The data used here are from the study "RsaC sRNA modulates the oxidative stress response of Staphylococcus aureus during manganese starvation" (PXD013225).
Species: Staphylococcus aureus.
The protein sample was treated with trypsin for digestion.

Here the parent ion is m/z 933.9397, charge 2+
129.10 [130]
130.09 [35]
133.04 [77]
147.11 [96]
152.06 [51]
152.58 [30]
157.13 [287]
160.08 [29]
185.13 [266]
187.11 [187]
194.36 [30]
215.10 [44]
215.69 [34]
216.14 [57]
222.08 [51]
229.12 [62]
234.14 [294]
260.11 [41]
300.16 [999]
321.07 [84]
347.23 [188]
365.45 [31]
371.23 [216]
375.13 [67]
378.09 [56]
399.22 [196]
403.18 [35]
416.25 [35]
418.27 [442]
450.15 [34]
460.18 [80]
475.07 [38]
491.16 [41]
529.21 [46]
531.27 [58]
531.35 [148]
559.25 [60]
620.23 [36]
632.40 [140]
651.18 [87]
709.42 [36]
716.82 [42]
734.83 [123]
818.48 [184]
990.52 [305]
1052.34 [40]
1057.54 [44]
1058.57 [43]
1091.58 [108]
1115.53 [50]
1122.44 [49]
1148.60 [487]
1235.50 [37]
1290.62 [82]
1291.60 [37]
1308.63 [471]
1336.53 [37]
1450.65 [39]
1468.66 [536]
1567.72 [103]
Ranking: {"ALDVC(cam)C(cam)GTGDWTIALSK": "99%"}
Formula: C79H127N21O27S2
Calculated monoisotopic mass: 1865.8652 Da
Mass error: -0.2 ppm
Backbone bonds with an ion: 14 of 16
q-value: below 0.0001
From protein: Demethylmenaquinone methyltransferase (menG, P67061)
Observed mass: 1865.865 Da
Marked peaks: y1 = 147.11, y2 = 234.14, y3 = 347.23, y4 = 418.27, y5 = 531.35, y6 = 632.40, y7 = 818.48, y9 = 990.52, y10 = 1091.58, y11 = 1148.60, y12 = 1308.63, y13 = 1468.66, y13++ = 734.83, y14 = 1567.72, b2 = 185.13, b3 = 300.16, b4 = 399.22, b5 = 559.25, b12 = 1336.53, y1-H2O = 129.10, y1-NH3 = 130.09, y2-H2O = 216.14, y12-H2O = 1290.62, y12-NH3 = 1291.60, y13-H2O = 1450.65, a2 = 157.13, a4 = 371.23, DV-CO internal = 187.11, DV internal = 215.10, LD internal = 229.12, VC(cam) internal = 260.11, C(cam)C(cam) internal = 321.07, DVC(cam) internal = 375.13, C(cam)C(cam)G internal = 378.09, TGDW internal = 460.18, Imm-C(cam) = 133.04